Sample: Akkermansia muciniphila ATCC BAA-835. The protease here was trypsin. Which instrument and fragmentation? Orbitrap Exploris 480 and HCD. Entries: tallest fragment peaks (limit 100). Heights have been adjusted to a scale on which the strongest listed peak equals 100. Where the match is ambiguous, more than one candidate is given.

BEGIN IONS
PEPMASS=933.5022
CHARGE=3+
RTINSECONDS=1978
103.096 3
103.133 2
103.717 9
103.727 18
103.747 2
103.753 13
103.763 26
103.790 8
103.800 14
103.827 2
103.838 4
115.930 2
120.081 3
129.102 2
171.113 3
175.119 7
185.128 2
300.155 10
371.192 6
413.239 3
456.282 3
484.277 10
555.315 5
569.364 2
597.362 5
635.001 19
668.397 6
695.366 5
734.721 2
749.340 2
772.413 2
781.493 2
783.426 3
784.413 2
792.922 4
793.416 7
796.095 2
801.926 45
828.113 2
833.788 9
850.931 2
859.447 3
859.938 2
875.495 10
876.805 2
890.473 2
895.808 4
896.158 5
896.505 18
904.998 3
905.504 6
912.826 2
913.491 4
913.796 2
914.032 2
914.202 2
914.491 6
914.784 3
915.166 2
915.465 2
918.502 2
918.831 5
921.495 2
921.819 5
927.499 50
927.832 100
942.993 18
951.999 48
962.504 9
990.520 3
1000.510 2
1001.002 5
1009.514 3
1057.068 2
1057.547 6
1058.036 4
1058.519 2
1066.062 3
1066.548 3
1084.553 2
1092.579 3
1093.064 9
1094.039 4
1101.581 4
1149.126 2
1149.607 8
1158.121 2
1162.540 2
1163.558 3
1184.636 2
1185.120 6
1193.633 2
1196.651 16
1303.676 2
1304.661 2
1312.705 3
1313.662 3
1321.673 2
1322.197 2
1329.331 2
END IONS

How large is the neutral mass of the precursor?
The value is 2797.485 Da, the product of (m/z − 1.00728) and 3.

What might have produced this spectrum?
IGELALALDGKDGRGWRDTAIQSLSR - 99%

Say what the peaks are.
mz,ion
927.832,precursor-NH3+++
927.499,precursor-H2O+++
951.999,y17++
801.926,y14++
942.993,y17-H2O++
896.505,b9
1196.651,b12
484.277,b5
300.155,b3
875.495,y8
962.504,b18++
1093.064,y20-NH3++
833.788,y23+++
1149.607,y21-NH3++
175.119,y1
793.416,y14-NH3++
668.397,b7
1185.120,y22-NH3++
371.192,internal GELA
905.504,b17++ isotope
1057.547,y19-NH3++
914.491,y16-H2O++
597.362,b6
1001.002,y18-NH3++
695.366,y12++
895.808,y25+++
1101.581,y20++
792.922,y14-H2O++
1312.705,b25++
904.998,b17++
413.239,b4
1009.514,y18++
990.520,y9
859.447,y15++
171.113,b2
1066.062,y19++
456.282,a5
850.931,y15-NH3++
1193.633,y22++
1158.121,y21++
1000.510,y18-H2O++
569.364,a6
876.805,y24+++
1184.636,y22-H2O++
1303.676,b25-H2O++
185.128,internal LA